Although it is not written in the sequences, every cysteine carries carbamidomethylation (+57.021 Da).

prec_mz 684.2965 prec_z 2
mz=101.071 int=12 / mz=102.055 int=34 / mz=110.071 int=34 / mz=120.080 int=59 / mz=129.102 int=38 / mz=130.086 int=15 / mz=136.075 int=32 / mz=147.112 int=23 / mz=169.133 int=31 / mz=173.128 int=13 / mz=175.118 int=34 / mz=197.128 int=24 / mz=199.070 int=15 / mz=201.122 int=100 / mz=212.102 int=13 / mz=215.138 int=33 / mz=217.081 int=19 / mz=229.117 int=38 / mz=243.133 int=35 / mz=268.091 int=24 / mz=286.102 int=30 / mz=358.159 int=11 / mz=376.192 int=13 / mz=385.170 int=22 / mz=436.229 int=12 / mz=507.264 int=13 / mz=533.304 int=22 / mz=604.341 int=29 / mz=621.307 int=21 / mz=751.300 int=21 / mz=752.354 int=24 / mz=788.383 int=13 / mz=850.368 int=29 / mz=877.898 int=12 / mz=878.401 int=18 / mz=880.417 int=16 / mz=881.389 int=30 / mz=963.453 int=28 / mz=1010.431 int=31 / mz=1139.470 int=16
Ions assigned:
* 102.055 = immonium E
* 120.080 = immonium F
* 175.118 = y(1)
* 201.122 = a(2)
* 229.117 = b(2)
* 358.159 = b(3)
* 436.229 = y(3)
* 507.264 = y(4)
* 621.307 = y(5)
* 752.354 = y(6)
* 881.389 = y(7)
* 1010.431 = y(8)
* 1139.470 = y(9)
Rank 1: DLEEEMNAFNR [99%]
Elemental formula: C56H86N16O22S; Monoisotopic mass: 1366.5823 Da; Precursor error: -2.8 ppm; Share of listed intensity explained: 41%; Source protein: Septin (SEPTIN8, A0A671YAC4); Observed mass: 1366.578 Da; Order not shown by the fragments: D1-L2, F9-N10

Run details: Derived from Sparus aurata. Sample conditions: material: skin mucus; treatment: hypoxia. enzyme=trypsin. Recorded on Q Exactive.